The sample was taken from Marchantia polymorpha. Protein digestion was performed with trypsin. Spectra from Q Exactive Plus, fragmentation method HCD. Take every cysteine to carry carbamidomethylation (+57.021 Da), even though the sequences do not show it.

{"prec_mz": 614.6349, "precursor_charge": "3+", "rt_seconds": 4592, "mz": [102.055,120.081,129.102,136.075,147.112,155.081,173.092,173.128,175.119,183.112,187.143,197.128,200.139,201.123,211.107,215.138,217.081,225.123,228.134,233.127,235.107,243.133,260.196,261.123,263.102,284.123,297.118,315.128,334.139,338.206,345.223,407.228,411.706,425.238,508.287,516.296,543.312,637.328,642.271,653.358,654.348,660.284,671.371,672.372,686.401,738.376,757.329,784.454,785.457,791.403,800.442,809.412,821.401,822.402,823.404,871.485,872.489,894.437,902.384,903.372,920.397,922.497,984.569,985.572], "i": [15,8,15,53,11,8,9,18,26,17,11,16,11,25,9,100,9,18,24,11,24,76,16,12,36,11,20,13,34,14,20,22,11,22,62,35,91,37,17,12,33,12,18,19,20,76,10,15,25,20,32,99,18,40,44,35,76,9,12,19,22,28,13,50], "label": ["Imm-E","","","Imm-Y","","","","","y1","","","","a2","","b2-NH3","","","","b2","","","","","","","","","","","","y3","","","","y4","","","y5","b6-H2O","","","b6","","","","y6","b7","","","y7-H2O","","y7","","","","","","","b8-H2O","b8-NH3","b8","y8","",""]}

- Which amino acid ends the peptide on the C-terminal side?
  It is arginine (R).

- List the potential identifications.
  LNTDESPYIATEYGIR - high, 99%
Probably co-isolated: ELLSIQPGELK [z=2] - y1 147.11, b2 243.13, y2 260.20, y5 543.31, y6 671.37, y7 784.45, y8 871.49, y9 984.57